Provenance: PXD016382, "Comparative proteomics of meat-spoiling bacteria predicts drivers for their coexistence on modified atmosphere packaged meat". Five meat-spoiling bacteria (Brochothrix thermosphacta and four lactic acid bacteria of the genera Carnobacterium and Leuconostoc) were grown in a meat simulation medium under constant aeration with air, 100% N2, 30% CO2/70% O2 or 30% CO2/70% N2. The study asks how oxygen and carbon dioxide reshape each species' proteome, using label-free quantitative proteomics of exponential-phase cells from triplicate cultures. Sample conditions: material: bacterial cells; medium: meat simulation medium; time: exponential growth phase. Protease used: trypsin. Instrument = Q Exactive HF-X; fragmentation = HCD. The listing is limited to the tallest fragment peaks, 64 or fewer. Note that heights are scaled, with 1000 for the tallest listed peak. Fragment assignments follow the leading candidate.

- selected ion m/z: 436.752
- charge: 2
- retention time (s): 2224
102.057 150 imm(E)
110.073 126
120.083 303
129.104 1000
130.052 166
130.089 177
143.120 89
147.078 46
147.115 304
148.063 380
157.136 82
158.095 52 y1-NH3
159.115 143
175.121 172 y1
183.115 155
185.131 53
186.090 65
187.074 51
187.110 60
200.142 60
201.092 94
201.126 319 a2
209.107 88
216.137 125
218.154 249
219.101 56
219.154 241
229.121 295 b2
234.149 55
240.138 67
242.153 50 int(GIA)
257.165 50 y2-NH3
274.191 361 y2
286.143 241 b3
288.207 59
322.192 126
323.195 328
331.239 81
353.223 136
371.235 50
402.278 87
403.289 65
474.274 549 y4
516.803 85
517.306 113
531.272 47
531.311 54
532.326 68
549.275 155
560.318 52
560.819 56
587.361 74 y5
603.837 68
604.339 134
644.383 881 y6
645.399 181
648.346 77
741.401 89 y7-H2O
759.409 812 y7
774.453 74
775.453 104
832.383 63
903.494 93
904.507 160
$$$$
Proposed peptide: IDGIAEVR, confident
Modified residues: none
Formula: C37H65N11O13
Neutral mass: 871.489 Da